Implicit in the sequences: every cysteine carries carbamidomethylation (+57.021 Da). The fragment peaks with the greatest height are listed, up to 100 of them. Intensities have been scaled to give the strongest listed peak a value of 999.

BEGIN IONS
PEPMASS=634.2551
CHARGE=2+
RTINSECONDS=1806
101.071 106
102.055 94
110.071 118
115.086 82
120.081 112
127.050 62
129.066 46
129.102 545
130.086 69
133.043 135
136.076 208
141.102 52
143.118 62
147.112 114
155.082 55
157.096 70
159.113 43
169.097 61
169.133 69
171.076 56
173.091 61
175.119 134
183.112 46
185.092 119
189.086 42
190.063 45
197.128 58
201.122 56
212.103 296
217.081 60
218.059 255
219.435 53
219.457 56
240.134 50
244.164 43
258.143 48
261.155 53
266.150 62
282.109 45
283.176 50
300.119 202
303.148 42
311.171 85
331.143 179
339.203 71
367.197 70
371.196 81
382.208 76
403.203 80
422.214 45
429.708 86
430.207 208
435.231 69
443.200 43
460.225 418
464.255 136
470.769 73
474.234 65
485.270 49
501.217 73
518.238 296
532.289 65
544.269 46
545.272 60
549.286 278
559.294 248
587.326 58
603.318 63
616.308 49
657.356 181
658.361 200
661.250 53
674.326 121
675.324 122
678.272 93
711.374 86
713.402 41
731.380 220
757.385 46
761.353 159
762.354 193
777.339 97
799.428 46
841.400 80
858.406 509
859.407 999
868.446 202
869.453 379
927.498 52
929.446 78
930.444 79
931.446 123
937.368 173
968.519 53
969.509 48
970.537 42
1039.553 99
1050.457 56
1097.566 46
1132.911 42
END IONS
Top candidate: CGLCVCPCNK - probable
Chemical formula: C48H82N16O16S4
Calculated monoisotopic mass: 1266.4978 Da
Precursor error: -1.7 ppm
Share of listed intensity explained: 19%
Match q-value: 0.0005
Protein: Synaptosomal-associated protein 25 (SNAP25, P60880)
Protein positions: 85-94
Protein's organism: Homo sapiens
Peptide ends: one end was not made by the enzyme
Order not shown by the fragments: C1-G2, P7-C8
Matched peaks:
ion	m/z
y1-H2O	129.102
y1-NH3	130.086
a1	133.043
y1	147.112
a2	190.063
b2	218.059
y2	261.155
a3	303.148
b3	331.143
y4-NH3	501.217
y4	518.238
y5-NH3	661.250
y5	678.272
y6	777.339
y7	937.368
y8	1050.457

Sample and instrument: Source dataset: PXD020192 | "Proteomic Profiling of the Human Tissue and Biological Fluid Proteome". Sample species: Homo sapiens. The sample: material: frontal cortex; clinical group: normal. Proteolysis was carried out with trypsin. The peptide ions were fragmented by HCD; the mass spectrometer was Q Exactive HF.